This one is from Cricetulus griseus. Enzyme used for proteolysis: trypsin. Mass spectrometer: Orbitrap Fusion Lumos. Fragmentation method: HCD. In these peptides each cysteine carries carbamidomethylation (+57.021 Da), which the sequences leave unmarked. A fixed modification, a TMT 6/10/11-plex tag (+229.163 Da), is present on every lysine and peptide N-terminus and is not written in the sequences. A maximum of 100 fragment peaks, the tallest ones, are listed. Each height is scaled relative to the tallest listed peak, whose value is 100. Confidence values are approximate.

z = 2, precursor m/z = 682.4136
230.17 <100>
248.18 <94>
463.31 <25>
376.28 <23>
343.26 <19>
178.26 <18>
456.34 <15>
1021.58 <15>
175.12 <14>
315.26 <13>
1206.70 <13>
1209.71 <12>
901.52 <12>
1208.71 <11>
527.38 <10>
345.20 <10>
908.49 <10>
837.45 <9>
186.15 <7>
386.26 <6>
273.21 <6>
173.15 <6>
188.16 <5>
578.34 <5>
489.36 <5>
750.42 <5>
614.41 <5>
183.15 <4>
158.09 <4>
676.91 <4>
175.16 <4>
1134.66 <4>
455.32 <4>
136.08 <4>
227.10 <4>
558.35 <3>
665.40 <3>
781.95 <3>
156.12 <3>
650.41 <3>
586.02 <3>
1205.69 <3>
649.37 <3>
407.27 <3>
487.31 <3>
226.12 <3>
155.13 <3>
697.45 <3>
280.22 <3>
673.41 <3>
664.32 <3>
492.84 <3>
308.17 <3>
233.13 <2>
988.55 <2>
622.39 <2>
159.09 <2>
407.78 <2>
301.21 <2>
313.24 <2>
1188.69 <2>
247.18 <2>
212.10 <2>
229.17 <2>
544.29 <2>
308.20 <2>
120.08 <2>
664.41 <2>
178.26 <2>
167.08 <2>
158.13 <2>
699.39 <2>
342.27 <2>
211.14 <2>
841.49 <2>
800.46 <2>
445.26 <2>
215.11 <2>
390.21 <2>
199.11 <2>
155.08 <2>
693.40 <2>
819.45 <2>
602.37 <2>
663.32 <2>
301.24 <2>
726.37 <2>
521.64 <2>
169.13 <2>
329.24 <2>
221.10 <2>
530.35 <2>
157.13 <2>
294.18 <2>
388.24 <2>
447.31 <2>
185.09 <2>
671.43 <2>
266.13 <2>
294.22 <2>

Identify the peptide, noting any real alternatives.
ILASTADSK
Probability correct: 0.99

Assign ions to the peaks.
whole tag = 230.17 | a1+ = 315.26 | b1+ = 343.26 | y1+ = 376.28 | b2+ = 456.34 | y2+ = 463.31 | b3+ = 527.38 | y3+ = 578.34 | b4+ = 614.41 | y4+ = 649.37 | precursor-H2O++ = 673.41 | b5-H2O+ = 697.45 | y5+ = 750.42 | y6-H2O+ = 819.45 | y6+ = 837.45 | b7+ = 901.52 | y7+ = 908.49 | b8+ = 988.55 | y8+ = 1021.58

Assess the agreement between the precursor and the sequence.
Against the calculated m/z of 682.4135, the error is +0.2 ppm.

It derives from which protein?
Rho guanine nucleotide exchange factor 12 (H671_4g13247, A0A061I7K2), residues 1065 to 1073; the same sequence is also encoded elsewhere (other genes: 1).